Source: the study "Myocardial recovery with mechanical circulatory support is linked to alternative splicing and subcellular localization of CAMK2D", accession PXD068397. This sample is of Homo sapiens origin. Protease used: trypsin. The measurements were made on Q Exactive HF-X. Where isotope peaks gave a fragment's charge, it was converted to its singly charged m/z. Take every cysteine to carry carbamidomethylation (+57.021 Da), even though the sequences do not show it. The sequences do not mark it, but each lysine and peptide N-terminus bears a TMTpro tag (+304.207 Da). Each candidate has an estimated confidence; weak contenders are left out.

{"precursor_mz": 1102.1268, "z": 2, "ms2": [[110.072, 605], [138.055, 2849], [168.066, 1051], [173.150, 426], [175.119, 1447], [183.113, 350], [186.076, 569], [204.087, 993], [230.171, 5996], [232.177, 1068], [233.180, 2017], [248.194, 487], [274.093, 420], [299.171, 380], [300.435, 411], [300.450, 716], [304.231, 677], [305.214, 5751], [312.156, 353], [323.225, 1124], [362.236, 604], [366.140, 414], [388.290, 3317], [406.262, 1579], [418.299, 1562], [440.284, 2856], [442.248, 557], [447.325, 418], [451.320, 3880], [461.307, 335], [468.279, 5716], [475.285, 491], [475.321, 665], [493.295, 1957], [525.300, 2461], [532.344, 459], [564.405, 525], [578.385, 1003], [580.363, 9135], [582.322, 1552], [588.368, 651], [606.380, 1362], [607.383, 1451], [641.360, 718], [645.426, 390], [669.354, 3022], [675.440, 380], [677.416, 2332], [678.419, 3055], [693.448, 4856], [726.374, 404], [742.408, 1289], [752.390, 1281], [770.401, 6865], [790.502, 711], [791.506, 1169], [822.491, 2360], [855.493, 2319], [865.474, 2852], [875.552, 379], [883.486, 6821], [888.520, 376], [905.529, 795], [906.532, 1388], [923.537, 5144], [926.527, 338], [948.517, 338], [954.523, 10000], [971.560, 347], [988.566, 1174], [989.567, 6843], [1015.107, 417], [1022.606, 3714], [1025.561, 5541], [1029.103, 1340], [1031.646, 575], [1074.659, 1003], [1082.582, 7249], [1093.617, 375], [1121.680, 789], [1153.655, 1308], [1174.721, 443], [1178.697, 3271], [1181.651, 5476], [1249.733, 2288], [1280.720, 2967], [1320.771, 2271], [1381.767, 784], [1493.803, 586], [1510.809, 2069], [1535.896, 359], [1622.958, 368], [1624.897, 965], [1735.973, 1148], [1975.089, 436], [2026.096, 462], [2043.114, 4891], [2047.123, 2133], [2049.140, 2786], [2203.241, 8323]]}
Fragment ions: 580.363: y2 +KE, 693.448: y3 +I, 822.491: y4 +E, 923.537: y5 +T, 1022.606: y6 +V, 1121.680: y7 +V, 1178.697: y8 +G, 1249.733: y9 +A, 1320.771: y10 +A, 1735.973: y15, 468.279: b1 +Y, 525.300: b2 +G, 582.322: b3 +G, 669.354: b4 +S, 770.401: b5 +T, 883.486: b6 +I, 954.523: b7 +A, 1025.561: b8 +A, 1082.582: b9 +G, 1181.651: b10 +V, 1280.720: b11 +V, 1381.767: b12 +T, 1510.809: b13 +E, 675.440: y3-H2O, 905.529: y5-H2O, 752.390: b5-H2O, 865.474: b6-H2O, 440.284: a1, 641.360: a4, 742.408: a5, 855.493: a6, 926.527: a7, 1153.655: a10, 1093.617: parent-NH3(2+), 2203.241: parent, 299.171: internal AAGV, 305.214: whole tag
Proposed peptide: YGGSTIAAGVVTEIKE - very strong
Precursor error: -0.1 ppm | Intensity explained: 61% | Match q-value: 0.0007 | Protein's organism: Homo sapiens | Precursor neutral mass: 2202.239 Da | Stretches of unproven order: K15-E16